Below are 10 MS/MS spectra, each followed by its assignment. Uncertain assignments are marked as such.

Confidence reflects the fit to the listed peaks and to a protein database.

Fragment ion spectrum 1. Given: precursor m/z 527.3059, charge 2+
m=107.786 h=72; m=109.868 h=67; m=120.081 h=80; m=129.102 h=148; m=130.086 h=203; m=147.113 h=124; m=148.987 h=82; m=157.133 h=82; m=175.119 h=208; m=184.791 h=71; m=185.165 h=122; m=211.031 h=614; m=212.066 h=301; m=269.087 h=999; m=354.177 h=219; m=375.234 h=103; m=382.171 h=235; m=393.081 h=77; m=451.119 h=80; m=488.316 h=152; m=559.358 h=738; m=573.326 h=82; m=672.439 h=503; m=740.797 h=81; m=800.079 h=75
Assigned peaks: y1 +R = 175.12, y3 +SL = 375.23, y4 +L = 488.32, y5 +A = 559.36, y6 +I = 672.44, b2 +N[-17.0265]N = 212.07, b3 +G = 269.09, b4 +L = 382.17, a4 = 354.18
Proposed sequence: N[-17.0265]NGLIALSLR
Match confidence: 35%
Not ruled out: NN[-17.0265]GLIALSLR (confidence 35%)
These differ only in where the modification sits.

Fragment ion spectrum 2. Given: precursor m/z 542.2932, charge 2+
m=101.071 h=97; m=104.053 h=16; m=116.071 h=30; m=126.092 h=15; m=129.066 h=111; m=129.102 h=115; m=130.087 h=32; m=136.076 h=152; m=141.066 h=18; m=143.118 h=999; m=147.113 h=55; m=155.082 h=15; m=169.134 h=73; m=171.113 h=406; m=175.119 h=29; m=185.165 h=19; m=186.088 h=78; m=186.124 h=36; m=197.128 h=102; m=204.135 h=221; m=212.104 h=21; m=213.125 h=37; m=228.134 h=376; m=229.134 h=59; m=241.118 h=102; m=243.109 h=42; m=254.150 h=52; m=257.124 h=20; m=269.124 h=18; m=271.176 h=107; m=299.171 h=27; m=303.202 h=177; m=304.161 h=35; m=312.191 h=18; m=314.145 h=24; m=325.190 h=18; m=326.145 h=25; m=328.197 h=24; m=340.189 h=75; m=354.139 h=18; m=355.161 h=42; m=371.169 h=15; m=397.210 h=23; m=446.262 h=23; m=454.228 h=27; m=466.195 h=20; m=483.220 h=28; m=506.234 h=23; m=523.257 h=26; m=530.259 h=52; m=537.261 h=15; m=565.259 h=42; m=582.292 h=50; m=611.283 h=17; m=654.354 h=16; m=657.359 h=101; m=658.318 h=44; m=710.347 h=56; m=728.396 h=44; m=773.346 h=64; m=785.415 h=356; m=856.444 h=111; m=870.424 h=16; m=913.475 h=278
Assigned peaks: y1 +K = 147.11, y2 +G = 204.14, y3 +V = 303.20, y4 +E[+14.0157] = 446.26, y6 +NP = 657.36, y7 +A = 728.40, y8 +G = 785.42, y10 +GA = 913.48, b2 +GL = 171.11, b3 +G = 228.13, b4 +A = 299.17, y1-H2O = 129.10, y1-NH3 = 130.09, y2-H2O = 186.12, a2 = 143.12, a4 = 271.18, GA-CO internal = 101.07, GA internal = 129.07, AN internal = 186.09, NP internal = 212.10, PE[+14.0157]-CO internal = 213.13, PE[+14.0157] internal = 241.12, GAN internal = 243.11, GAGA internal = 257.12, AGAN internal = 314.15, PE[+14.0157]V internal = 340.19, NPE[+14.0157] internal = 355.16, PE[+14.0157]VG internal = 397.21, NPE[+14.0157]V internal = 454.23
Proposed sequence: GLGAGANPE[+14.0157]VGK
Match confidence: 90%
Mass error: -0.2 ppm

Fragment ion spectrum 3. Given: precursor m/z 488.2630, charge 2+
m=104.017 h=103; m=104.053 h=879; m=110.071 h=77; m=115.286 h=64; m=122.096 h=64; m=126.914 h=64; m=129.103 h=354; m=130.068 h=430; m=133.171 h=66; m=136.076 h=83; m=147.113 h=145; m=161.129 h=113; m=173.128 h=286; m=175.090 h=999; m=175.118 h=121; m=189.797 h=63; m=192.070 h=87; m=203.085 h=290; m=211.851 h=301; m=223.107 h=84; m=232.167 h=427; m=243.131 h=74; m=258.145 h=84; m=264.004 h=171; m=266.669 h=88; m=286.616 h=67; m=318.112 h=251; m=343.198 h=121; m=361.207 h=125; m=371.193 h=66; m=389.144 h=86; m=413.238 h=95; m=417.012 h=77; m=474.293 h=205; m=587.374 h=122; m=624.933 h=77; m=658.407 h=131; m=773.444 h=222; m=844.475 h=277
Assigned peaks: y1 +K = 147.11, y3 +E[+14.0157]A = 361.21, y4 +L = 474.29, y5 +I = 587.37, y6 +A = 658.41, y7 +D = 773.44, y8 +A = 844.48, b2 +MA = 203.09, b3 +D = 318.11, b4 +A = 389.14, y1-H2O = 129.10, y3-H2O = 343.20, a2 = 175.09, ADAI internal = 371.19, DAIL internal = 413.24, immonium M = 104.05
Proposed sequence: MADAILE[+14.0157]AK
Match confidence: 55%

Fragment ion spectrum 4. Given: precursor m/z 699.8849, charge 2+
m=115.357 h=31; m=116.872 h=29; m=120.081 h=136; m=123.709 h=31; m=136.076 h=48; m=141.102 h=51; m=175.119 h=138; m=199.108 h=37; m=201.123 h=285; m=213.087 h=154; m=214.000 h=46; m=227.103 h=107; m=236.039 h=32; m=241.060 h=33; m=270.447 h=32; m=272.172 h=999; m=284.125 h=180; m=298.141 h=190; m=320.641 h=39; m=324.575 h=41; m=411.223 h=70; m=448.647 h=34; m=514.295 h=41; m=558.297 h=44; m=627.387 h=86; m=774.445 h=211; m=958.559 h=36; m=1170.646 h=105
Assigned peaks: no assignments
Proposed sequence: unidentified

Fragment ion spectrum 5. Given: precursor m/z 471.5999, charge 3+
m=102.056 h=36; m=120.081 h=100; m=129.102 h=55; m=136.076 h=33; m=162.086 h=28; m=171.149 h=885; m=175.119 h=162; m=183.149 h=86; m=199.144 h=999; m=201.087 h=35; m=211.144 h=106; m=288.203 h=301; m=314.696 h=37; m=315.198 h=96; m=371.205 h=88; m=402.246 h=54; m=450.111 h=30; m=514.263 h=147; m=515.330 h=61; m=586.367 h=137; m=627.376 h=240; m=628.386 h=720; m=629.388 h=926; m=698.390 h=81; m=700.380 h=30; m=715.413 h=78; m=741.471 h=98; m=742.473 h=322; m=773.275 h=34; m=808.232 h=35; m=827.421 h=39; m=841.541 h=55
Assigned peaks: y1 +R = 175.12, y2 +L = 288.20, y3 +N = 402.25, y4 +L = 515.33, y5 +A = 586.37, y6 +E = 715.41, b3 +RVD = 371.21, b4 +E[+14.0157] = 514.26, b6 +LA = 698.39, b7 +E = 827.42, immonium E = 102.06
Proposed sequence: RVDE[+14.0157]LAEALNLR
Match confidence: 85%
Mass error: -0.3 ppm

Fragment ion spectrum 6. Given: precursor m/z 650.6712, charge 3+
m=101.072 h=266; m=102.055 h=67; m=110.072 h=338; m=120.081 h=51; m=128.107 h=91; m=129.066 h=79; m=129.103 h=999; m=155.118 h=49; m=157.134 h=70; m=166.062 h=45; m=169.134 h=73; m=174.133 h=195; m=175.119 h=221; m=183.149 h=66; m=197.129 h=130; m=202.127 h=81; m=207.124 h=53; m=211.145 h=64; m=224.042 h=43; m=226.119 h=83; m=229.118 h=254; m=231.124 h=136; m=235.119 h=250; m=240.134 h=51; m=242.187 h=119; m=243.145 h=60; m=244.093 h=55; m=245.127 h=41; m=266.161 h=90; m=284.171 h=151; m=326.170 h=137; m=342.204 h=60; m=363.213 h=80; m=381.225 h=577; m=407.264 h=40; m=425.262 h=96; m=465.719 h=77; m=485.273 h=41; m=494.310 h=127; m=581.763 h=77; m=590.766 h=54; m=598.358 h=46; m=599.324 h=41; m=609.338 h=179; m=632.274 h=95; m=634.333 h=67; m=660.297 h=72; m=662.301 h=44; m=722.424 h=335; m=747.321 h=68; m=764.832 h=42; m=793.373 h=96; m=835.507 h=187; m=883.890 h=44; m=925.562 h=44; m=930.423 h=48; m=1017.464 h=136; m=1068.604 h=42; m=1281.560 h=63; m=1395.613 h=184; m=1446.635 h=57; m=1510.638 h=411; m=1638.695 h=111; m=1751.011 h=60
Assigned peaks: no assignments
Proposed sequence: none found

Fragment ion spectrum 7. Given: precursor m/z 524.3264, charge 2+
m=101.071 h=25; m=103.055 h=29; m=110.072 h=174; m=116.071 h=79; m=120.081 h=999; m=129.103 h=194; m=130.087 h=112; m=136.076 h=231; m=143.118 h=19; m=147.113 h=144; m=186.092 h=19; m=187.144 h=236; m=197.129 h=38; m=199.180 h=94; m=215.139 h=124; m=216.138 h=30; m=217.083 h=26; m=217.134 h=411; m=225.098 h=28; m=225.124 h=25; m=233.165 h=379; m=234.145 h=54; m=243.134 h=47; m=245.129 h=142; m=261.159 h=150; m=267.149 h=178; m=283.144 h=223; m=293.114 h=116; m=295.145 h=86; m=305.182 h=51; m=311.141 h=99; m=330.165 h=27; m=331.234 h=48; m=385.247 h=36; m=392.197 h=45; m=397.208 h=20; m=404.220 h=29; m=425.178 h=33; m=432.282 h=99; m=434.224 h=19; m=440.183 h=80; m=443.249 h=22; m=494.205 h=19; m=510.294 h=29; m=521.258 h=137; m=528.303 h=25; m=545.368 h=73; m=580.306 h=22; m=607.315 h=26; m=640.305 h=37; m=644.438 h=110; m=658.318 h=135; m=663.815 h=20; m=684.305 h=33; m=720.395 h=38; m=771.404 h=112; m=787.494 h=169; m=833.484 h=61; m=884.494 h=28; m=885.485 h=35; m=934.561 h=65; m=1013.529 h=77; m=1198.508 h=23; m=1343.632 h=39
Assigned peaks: y1 +K = 147.11, y3 +AL = 331.23, y4 +T = 432.28, y5 +I = 545.37, y6 +V = 644.44, y7 +E[+14.0157] = 787.49, y8 +F = 934.56, b2 +LF = 261.16, b3 +E[+14.0157] = 404.22, y1-H2O = 129.10, y1-NH3 = 130.09, y7-H2O++ = 385.25, a2 = 233.17, immonium F = 120.08
Proposed sequence: LFE[+14.0157]VITALK
Match confidence: 90%
Mass error: +0.6 ppm

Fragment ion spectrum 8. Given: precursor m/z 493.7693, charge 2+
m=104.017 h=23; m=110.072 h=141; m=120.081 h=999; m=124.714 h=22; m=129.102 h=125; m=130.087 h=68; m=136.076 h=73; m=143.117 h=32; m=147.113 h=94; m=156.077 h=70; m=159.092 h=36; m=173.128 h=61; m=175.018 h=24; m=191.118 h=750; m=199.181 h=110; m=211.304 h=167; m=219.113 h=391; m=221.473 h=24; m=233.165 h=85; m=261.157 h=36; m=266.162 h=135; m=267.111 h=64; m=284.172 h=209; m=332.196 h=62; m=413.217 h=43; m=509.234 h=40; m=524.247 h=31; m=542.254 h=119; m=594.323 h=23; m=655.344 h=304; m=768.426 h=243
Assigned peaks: y1 +K = 147.11, y2 +H = 284.17, y3 +E = 413.22, y4 +E = 542.25, y5 +I = 655.34, y6 +L = 768.43, b2 +AF = 219.11, b3 +L = 332.20, y1-H2O = 129.10, y1-NH3 = 130.09, y2-H2O = 266.16, y4-H2O = 524.25, a2 = 191.12, EH internal = 267.11, IEEH internal = 509.23, immonium H = 110.07, immonium F = 120.08
Proposed sequence: AFLIEEHK
Match confidence: 99%
Mass error: +0.8 ppm

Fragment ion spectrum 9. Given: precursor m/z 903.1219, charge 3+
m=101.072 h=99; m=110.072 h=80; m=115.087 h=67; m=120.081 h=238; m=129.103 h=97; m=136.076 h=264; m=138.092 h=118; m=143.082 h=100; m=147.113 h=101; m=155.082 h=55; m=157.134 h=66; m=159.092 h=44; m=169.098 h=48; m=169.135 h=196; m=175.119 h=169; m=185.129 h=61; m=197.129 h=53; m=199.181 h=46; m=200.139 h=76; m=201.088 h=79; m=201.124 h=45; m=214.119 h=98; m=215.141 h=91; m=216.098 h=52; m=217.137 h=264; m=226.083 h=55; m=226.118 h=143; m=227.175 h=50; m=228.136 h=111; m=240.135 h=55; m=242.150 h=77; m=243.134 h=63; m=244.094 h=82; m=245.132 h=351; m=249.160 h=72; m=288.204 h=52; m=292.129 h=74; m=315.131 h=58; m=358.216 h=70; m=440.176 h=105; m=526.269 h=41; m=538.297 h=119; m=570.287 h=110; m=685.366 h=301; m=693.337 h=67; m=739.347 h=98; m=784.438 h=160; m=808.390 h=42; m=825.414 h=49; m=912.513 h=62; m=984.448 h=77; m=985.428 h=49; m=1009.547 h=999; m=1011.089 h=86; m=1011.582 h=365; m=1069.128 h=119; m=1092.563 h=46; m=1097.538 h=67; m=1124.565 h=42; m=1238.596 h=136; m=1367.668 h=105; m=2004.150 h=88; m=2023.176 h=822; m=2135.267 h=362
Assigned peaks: y1 +R = 175.12, y2 +L = 288.20, y4 +SY = 538.30, y5 +F = 685.37, y6 +V = 784.44, y8 +PQ = 1009.55, y9 +D = 1124.57, y10 +N = 1238.60, y11 +E = 1367.67, b2 +IM = 245.13, b3 +I = 358.22, b6 +YGD = 693.34, b8 +YQ = 984.45, b9 +L = 1097.54, y12-H2O++ = 739.35, a2 = 217.14, LL-CO internal = 199.18, QV-CO internal = 200.14, EN-CO internal = 216.10, EN-H2O internal = 226.08, PQ internal = 226.12, LL internal = 227.18, QV internal = 228.14, QL internal = 242.15, EN internal = 244.09, YQ internal = 292.13, immonium Q = 101.07, immonium F = 120.08, immonium Y = 136.08
Proposed sequence: IMIYGDYQLLQENDPQVFSYLR selected as M+2
Match confidence: 90%

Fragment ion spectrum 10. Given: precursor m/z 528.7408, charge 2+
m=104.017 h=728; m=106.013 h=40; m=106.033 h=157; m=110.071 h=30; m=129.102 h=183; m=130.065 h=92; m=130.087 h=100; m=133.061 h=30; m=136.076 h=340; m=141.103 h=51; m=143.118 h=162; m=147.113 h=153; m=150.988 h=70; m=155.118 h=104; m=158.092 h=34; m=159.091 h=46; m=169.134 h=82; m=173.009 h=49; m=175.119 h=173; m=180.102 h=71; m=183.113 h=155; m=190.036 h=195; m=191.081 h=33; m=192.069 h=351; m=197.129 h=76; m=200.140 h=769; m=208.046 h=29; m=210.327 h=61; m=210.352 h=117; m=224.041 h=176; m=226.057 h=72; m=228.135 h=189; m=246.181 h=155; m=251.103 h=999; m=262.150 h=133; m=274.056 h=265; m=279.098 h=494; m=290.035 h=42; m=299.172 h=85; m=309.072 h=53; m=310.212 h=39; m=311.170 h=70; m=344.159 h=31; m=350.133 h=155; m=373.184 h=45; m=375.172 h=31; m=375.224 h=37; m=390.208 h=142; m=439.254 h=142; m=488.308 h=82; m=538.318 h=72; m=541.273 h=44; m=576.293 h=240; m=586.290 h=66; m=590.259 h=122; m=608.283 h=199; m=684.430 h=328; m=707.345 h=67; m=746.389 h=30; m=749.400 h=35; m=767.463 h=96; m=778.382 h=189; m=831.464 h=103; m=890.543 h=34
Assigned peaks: y1 +R = 175.12, y2 +S = 262.15, y3 +Q = 390.21, y4 +W[+31.9898] = 608.28, y5 +V = 707.35, y6 +A = 778.38, b2 +DY = 279.10, b3 +A = 350.13, y1-NH3 = 158.09, y3-NH3 = 373.18, a2 = 251.10, immonium Y = 136.08, immonium W = 159.09
Proposed sequence: DYAVW[+31.9898]QSR
Match confidence: 85%
Mass error: -0.2 ppm

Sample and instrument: The sample derives from Bacillus subtilis subsp. subtilis str. 168. The digestion used trypsin. Measurements were performed with Q Exactive as the instrument.